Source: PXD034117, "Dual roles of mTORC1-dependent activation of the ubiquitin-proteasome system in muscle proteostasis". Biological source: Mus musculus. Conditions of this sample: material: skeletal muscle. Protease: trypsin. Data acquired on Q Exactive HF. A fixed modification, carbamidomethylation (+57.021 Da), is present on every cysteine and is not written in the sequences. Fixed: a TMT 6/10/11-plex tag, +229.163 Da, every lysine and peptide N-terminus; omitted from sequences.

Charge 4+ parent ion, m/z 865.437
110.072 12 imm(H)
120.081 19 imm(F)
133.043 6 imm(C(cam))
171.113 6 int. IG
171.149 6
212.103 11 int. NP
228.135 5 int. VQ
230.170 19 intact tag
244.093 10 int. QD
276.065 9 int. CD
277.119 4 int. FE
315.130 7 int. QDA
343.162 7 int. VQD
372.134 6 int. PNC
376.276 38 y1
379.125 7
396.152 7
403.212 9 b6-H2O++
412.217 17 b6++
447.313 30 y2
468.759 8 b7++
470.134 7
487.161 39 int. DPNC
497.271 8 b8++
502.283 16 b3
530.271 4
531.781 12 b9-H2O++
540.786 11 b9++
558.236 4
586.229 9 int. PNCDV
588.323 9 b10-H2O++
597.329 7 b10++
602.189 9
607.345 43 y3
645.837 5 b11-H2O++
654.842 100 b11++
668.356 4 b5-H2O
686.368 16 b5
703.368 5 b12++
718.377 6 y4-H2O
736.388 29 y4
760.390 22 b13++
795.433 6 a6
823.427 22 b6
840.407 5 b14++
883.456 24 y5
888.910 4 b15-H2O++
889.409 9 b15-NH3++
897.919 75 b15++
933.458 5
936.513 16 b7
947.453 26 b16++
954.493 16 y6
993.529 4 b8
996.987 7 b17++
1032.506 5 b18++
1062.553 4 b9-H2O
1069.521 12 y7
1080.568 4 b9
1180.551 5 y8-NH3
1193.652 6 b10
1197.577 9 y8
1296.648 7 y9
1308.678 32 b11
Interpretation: TGNPSHIGSIDPNCDVVAVVQDAFECAK (prob. 99%)
Modifications: only the fixed ones; Monoisotopic mass: 3457.7012 Da; Intensity explained: 95%; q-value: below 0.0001; Protein match: [Pyruvate dehydrogenase (acetyl-transferring)] kinase isozyme 4, mitochondrial (Pdk4, O70571); Position in protein: 185-212; Protein's organism: Mus musculus; Order not shown by the fragments: T1-N3, P4-S5